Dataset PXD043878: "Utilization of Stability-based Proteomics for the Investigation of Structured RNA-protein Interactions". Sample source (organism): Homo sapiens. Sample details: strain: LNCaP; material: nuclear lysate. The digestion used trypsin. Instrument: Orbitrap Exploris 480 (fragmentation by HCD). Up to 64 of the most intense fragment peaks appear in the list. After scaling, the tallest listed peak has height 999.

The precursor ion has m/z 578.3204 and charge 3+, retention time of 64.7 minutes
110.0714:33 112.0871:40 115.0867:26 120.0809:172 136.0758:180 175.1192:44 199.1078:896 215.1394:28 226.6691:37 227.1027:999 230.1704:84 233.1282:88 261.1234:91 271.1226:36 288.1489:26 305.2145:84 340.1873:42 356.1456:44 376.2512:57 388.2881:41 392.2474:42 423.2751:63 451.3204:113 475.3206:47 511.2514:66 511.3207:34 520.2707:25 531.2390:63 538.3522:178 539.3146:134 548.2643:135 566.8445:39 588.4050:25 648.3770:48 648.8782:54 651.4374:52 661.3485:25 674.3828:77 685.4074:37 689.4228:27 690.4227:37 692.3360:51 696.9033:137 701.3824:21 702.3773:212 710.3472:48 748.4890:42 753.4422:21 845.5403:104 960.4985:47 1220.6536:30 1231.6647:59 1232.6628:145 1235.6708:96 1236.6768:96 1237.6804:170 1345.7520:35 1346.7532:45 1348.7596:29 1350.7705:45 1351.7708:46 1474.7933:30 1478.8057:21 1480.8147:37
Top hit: [TMTpro]-AC[Dioxidation]QALGAMLSK[TMTpro]
Assignment confidence: tentative, 40%
Neutral mass: 1731.939 Da
Interpreted peaks: 305.2145 [intact tag], 376.2512 [b1], 451.3204 [y1], 511.2514 [b2], 538.3522 [y2], 539.3146 [y8-17(2+)], 651.4374 [y3], 692.3360 [b4-18], 710.3472 [b4]